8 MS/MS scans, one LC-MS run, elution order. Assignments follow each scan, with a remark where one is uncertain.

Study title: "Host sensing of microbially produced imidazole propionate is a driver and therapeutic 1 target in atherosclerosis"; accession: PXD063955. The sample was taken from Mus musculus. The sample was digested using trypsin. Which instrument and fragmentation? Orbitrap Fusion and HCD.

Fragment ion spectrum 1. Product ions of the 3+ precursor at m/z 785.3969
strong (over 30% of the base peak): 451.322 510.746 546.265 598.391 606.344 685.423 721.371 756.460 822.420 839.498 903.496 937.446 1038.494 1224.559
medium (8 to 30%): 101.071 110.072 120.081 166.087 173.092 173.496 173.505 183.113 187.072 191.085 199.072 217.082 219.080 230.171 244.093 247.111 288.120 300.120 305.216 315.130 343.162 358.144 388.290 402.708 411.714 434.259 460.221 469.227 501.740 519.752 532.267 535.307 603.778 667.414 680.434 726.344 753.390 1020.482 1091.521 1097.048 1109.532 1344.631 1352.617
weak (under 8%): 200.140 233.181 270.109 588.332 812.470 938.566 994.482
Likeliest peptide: [TMTpro]-ETADTDTADQVM[Oxidation]ASFK[TMTpro]
Reliability: 0.99
Calculated mass: 2353.1605 Da | Error: +3.6 ppm | Explained intensity: 71%
Fragment matches:
- 101.071: imm. Q
- 120.081: imm. F
- 173.092: internal TA
- 187.072: internal AD
- 191.085: internal M[Oxidation]A-CO
- 199.072: internal DT-H2O
- 217.082: internal DT
- 219.080: internal M[Oxidation]A
- 244.093: internal DQ
- 247.111: internal VM[Oxidation]
- 270.109: internal TAD-H2O
- 288.120: internal TAD
- 305.216: cleaved tag
- 315.130: internal ADQ
- 343.162: internal DQV
- 434.259: b1+
- 451.322: y1+
- 535.307: b2+
- 588.332: b3-H2O+
- 598.391: y2+
- 606.344: b3+
- 667.414: y3-H2O+
- 685.423: y3+
- 721.371: b4+
- 756.460: y4+
- 822.420: b5+
- 839.498: y5-CH4SO+
- 903.496: y5+
- 937.446: b6+
- 938.566: y6-CH4SO+
- 1020.482: b7-H2O+
- 1038.494: b7+
- 1091.521: b8-H2O+
- 1109.532: b8+
- 1224.559: b9+
- 1352.617: b10+

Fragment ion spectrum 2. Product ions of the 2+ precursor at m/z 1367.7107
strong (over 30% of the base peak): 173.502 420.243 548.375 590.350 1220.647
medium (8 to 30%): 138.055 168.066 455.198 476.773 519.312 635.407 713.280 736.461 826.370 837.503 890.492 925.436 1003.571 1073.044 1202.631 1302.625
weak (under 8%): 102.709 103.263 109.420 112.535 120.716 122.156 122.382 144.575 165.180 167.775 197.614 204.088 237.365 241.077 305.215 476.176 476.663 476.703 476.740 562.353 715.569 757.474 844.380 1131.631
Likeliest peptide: [TMTpro]-DVAPPMEEEIVPGNDTTSPK[TMTpro]
Reliability: 0.90
Calculated mass: 2733.4028 Da | Error: +1.5 ppm | Explained intensity: 53%
Fragment matches:
- 305.215: cleaved tag
- 420.243: b1+
- 455.198: internal PPME
- 519.312: b2+
- 548.375: y2+
- 562.353: a3+
- 590.350: b3+
- 635.407: y3+
- 713.280: internal PPMEEE
- 736.461: y4+
- 837.503: y5+
- 1073.044: y17++
- 1202.631: y9-H2O+
- 1220.647: y9+
- 1302.625: b9+

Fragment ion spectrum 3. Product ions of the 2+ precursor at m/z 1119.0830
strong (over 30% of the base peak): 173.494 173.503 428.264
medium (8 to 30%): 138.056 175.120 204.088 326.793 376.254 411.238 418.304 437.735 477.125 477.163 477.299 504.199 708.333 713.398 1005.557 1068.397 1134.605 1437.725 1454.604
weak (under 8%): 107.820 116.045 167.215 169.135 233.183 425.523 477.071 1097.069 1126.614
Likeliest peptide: unassigned

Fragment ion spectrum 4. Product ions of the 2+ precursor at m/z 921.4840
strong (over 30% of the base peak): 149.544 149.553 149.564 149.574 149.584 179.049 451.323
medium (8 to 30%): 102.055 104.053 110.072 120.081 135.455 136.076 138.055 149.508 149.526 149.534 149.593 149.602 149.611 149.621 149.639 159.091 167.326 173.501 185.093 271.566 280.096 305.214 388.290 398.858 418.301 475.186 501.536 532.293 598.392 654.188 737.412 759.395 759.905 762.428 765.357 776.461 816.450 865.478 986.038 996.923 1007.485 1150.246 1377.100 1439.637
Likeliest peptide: not identified

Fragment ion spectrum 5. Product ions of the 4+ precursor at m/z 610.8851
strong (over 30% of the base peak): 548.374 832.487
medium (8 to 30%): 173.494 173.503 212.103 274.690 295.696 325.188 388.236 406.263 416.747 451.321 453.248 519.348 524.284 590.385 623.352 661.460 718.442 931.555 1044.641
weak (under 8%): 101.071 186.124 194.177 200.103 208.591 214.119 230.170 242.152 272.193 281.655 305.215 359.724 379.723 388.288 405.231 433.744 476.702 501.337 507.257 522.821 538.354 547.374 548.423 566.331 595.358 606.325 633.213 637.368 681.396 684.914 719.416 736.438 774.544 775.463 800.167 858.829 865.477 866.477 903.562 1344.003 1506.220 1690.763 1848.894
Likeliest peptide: [TMTpro]-LSNVGGTK[TMTpro]TIPITVK[TMTpro]
Reliability: 0.45
Other candidates: [TMTpro]-MDALRLPRRPGVLLPK[TMTpro] (0.30)
More than one peptide fits the precursor and some of the fragments.
Fragment matches for the first candidate:
- 305.215: cleaved tag
- 451.321: y1+
- 538.354: y7++
- 718.442: b4+
- 775.463: b5+
- 832.487: b6+

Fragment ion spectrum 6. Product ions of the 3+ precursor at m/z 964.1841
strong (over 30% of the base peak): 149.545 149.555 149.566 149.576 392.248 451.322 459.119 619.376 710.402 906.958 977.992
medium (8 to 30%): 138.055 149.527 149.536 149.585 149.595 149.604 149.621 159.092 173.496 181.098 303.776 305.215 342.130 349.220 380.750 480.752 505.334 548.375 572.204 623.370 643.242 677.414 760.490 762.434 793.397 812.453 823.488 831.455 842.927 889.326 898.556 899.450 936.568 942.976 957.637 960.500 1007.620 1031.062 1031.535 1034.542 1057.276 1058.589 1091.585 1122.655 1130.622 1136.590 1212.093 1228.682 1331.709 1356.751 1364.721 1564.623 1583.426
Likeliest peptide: none found

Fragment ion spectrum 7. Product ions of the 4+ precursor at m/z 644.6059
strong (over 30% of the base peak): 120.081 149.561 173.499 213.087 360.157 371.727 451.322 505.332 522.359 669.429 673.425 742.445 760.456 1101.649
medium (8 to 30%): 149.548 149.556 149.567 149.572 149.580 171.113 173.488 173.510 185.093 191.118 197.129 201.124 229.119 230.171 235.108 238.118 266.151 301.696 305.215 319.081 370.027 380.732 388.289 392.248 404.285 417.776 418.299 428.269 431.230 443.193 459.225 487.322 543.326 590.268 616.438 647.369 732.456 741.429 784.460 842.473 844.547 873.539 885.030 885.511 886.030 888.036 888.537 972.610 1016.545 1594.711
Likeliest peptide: [TMTpro]-SLPASLVEPDFVMTDFAK[TMTpro]
Reliability: 0.99
Calculated mass: 2574.3901 Da | Error: +1.7 ppm | Explained intensity: 58%
Fragment matches:
- 120.081: imm. F
- 185.093: internal PD-CO
- 201.124: internal SL
- 213.087: internal PD
- 229.119: internal VE
- 305.215: cleaved tag
- 360.157: internal PDF
- 392.248: b1+
- 451.322: y1+
- 459.225: internal PDFV
- 487.322: b2-H2O+
- 505.332: b2+
- 522.359: y2+
- 590.268: internal PDFVM
- 669.429: y3+
- 673.425: b4+
- 732.456: a5+
- 742.445: b5-H2O+
- 760.456: b5+
- 784.460: y4+
- 873.539: b6+
- 885.511: y5+
- 972.610: b7+
- 1016.545: y6+
- 1101.649: b8+

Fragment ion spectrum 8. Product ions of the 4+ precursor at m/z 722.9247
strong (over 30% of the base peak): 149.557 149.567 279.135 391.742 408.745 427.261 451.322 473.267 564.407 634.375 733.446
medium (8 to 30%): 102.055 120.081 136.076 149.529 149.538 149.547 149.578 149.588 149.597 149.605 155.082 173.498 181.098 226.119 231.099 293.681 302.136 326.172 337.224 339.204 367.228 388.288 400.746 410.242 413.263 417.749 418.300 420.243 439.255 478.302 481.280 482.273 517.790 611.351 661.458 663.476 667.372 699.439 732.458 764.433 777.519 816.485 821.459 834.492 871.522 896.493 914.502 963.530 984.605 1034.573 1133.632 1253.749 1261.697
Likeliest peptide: [TMTpro]-NTLVTEAVQAPQLAAEAVNVIK[TMTpro] at M+1
Reliability: 0.30
Other candidates: [TMTpro]-MSVIVK[TMTpro]STTGEIYLFC[Carbamidomethyl]K[TMTpro] (0.15)
More than one peptide fits the precursor and some of the fragments.
Fragment matches for the first candidate:
- 102.055: imm. E
- 451.322: y1+
- 564.407: y2+
- 663.476: y3+
- 732.458: b4+
- 777.519: y4+
- 816.485: b5-NH3+